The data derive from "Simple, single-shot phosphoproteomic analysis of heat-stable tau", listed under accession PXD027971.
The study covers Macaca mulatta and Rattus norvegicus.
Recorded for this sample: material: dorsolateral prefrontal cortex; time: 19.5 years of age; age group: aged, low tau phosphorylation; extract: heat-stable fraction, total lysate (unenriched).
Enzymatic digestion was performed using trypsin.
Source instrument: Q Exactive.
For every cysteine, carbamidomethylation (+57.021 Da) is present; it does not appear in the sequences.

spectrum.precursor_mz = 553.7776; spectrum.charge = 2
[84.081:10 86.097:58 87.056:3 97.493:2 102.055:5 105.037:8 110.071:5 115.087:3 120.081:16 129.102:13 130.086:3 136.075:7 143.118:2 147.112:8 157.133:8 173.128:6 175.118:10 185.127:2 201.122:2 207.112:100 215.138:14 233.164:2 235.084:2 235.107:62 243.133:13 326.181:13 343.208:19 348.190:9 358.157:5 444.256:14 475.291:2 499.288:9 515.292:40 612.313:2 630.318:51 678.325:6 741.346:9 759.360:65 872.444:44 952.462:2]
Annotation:
  175.118 y1 +R
  343.208 y3 +PA
  444.256 y4 +T
  515.292 y5 +A
  630.318 y6 +D
  759.360 y7 +E
  872.444 y8 +L
  235.107 b2 +SF
  348.190 b3 +L
  326.181 y3-NH3
  612.313 y6-H2O
  741.346 y7-H2O
  207.112 a2
  215.138 internal LE-CO
  243.133 internal LE
  358.157 internal LED
  86.097 immonium L/I
  102.055 immonium E
  120.081 immonium F
Proposed peptides: {"SFLEDATPAR": 0.99}
Modifications: none; Elemental formula: C48H75N13O17; Theoretical neutral mass: 1105.5404 Da; Matched intensity: 84%; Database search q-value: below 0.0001; Order not fixed by the main ion series: S1-F2, P8-A9